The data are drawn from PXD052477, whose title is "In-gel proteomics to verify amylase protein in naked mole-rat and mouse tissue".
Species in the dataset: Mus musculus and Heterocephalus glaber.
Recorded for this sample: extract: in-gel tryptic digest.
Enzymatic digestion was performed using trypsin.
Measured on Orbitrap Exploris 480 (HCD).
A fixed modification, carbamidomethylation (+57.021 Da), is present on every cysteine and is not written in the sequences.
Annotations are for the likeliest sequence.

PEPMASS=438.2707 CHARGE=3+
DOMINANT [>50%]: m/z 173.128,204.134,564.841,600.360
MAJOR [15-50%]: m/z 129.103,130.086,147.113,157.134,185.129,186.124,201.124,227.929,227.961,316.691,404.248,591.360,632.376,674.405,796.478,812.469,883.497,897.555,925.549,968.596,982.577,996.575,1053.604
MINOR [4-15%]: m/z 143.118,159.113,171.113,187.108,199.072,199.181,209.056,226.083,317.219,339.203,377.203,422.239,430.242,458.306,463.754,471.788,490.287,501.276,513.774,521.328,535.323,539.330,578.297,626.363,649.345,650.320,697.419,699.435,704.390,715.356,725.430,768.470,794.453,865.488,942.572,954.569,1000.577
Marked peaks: 147.113 y1, 204.134 y2, 317.219 y3, 159.113 y3++, 404.248 y4, 699.435 y7, 942.572 y9, 471.788 y9++, 521.328 y10++, 564.841 y11++, 600.360 y12++, 185.129 b2, 129.103 y1-H2O, 130.086 y1-NH3, 186.124 y2-H2O, 187.108 y2-NH3, 925.549 y9-NH3, 591.360 y12-H2O++, 490.287 b10-NH3++, 157.134 a2, 143.118 internal LG-CO, 171.113 internal LG, 173.128 internal SL-CO, 201.124 internal SL, 430.242 internal SVSR
Candidates, best first:
1. IASVSRPVVSLGK, probability 99%
Modified residues: none; Monoisotopic mass: 1311.7874 Da; Mass error: +2.2 ppm; Explained intensity: 57%; Backbone bonds with an ion: 9 of 12; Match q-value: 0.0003; Order not shown by the fragments: S5-R6, P7-V9